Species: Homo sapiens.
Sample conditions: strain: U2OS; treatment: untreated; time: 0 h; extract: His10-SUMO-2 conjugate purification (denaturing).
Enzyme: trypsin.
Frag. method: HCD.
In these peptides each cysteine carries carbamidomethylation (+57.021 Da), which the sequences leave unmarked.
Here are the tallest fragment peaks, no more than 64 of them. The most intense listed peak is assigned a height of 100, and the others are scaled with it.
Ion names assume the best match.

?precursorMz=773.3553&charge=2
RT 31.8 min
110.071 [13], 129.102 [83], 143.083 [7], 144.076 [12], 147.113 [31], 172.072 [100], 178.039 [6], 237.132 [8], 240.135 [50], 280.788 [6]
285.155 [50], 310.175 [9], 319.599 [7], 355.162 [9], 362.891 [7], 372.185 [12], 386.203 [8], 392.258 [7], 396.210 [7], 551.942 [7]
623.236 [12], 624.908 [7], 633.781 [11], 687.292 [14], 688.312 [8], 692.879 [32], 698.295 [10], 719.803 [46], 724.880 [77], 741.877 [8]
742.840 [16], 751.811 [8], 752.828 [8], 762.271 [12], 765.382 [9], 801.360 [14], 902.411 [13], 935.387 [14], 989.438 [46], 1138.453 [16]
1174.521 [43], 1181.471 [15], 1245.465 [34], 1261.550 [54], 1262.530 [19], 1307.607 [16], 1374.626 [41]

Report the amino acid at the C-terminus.
The residue is lysine (K).

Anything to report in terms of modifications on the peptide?
Yes (carbamylation on the N-terminus).

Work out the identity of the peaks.
129.102 (y1-H2O), 144.076 (a1), 147.113 (y1), 172.072 (b1), 285.155 (b2), 310.175 (y2), 355.162 (b3-NH3), 372.185 (b3), 386.203 (internal LSGQ), 801.360 (y7), 902.411 (y8), 989.438 (y9), 1174.521 (y11), 1261.550 (y12), 1374.626 (y13)

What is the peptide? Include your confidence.
* (+43.01)-QLSGQSTSSDTTYK - 99%

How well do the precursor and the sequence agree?
By calculation the m/z is 773.3550, which means an error of +0.4 ppm.

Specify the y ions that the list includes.
y1, y2, y7, y8, y9, y11, y12 and y13.

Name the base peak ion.
m/z 172.072 is assigned as b1, that is, the first residue (Q), charge 1+.

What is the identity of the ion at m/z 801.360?
m/z 801.360 = y7; the last 7 residues (SSDTTYK), charge 1+.